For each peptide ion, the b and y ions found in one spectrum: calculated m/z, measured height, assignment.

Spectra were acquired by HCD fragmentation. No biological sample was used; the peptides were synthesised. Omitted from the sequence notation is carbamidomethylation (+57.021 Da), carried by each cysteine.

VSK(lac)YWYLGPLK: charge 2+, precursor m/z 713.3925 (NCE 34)
<pre>
moz 147.113 h 41 ion y1
moz 187.108 h 15 ion b2
moz 357.250 h 37 ion y3
moz 387.224 h 12 ion b3
moz 414.271 h 100 ion y4
moz 527.355 h 52 ion y5
moz 690.419 h 40 ion y6
moz 876.498 h 38 ion y7
moz 1039.561 h 35 ion y8
</pre>

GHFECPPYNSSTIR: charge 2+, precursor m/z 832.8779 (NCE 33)
<pre>
moz 175.119 h 53 ion y1
moz 195.088 h 71 ion b2
moz 288.203 h 4 ion y2
moz 342.156 h 33 ion b3
moz 389.251 h 1 ion y3
moz 471.199 h 18 ion b4
moz 476.283 h 2 ion y4
moz 517.767 h 7 ion y9++
moz 563.315 h 3 ion y5
moz 631.229 h 11 ion b5
moz 677.358 h 3 ion y6
moz 804.367 h 4 ion y13++
moz 840.421 h 3 ion y7
moz 937.474 h 18 ion y8
moz 1034.526 h 100 ion y9
moz 1194.557 h 36 ion y10
moz 1323.600 h 33 ion y11
moz 1470.668 h 41 ion y12
</pre>

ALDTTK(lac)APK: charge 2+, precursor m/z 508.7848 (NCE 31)
<pre>
moz 147.113 h 51 ion y1
moz 185.128 h 64 ion b2
moz 244.166 h 97 ion y2
moz 300.155 h 26 ion b3
moz 308.687 h 2 ion y5++
moz 315.203 h 24 ion y3
moz 359.211 h 7 ion y6++
moz 401.203 h 5 ion b4
moz 473.266 h 4 ion y8++
moz 502.251 h 2 ion b5
moz 515.319 h 13 ion y4
moz 616.366 h 19 ion y5
moz 717.414 h 24 ion y6
moz 832.441 h 100 ion y7
moz 870.457 h 1 ion b8
moz 945.525 h 3 ion y8
</pre>

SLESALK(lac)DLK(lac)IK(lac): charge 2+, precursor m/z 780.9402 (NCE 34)
<pre>
moz 201.123 h 21 ion b2
moz 219.134 h 100 ion y1
moz 330.166 h 8 ion b3
moz 332.218 h 74 ion y2
moz 417.198 h 3 ion b4
moz 488.235 h 8 ion b5
moz 532.334 h 13 ion y3
moz 601.319 h 8 ion b6
moz 645.418 h 2 ion y4
moz 801.435 h 7 ion b7
moz 916.462 h 13 ion b8
moz 960.561 h 1 ion y6
moz 1029.546 h 11 ion b9
moz 1229.662 h 2 ion b10
</pre>

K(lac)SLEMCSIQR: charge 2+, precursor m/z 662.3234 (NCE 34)
<pre>
moz 175.119 h 100 ion y1
moz 288.155 h 61 ion b2
moz 303.178 h 20 ion y2
moz 331.165 h 9 ion b5++
moz 401.239 h 43 ion b3
moz 416.262 h 12 ion y3
moz 503.294 h 30 ion y4
moz 530.282 h 17 ion b4
moz 661.323 h 19 ion b5
</pre>

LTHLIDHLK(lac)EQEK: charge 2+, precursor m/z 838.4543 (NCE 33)
<pre>
moz 147.113 h 20 ion y1
moz 215.139 h 10 ion b2
moz 276.155 h 14 ion y2
moz 352.198 h 100 ion b3
moz 404.214 h 8 ion y3
moz 465.282 h 50 ion b4
moz 533.257 h 17 ion y4
moz 578.366 h 9 ion b5
moz 636.851 h 13 ion b10++
moz 693.393 h 14 ion b6
moz 700.880 h 7 ion b11++
moz 731.388 h 61 ion y11++
moz 733.373 h 33 ion y5
moz 781.912 h 17 ion y12++
moz 830.452 h 18 ion b7
moz 846.457 h 14 ion y6
moz 943.536 h 14 ion b8
moz 983.516 h 49 ion y7
moz 1098.543 h 61 ion y8
moz 1143.652 h 12 ion b9
moz 1211.627 h 76 ion y9
moz 1272.695 h 11 ion b10
moz 1324.711 h 44 ion y10
moz 1400.753 h 6 ion b11
moz 1461.770 h 9 ion y11
moz 1529.796 h 7 ion b12
</pre>

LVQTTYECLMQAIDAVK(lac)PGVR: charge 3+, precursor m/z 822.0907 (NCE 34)
<pre>
moz 175.119 h 24 ion y1
moz 213.160 h 11 ion b2
moz 314.692 h 4 ion y5++
moz 331.209 h 5 ion y3
moz 341.218 h 10 ion b3
moz 364.227 h 2 ion y6++
moz 428.262 h 86 ion y4
moz 442.266 h 4 ion b4
moz 543.314 h 5 ion b5
moz 628.378 h 40 ion y5
moz 706.377 h 2 ion b6
moz 727.446 h 32 ion y6
moz 798.483 h 49 ion y7
moz 835.420 h 6 ion b7
moz 913.510 h 100 ion y8
moz 1026.594 h 42 ion y9
moz 1097.631 h 39 ion y10
moz 1225.690 h 15 ion y11
moz 1356.730 h 5 ion y12
</pre>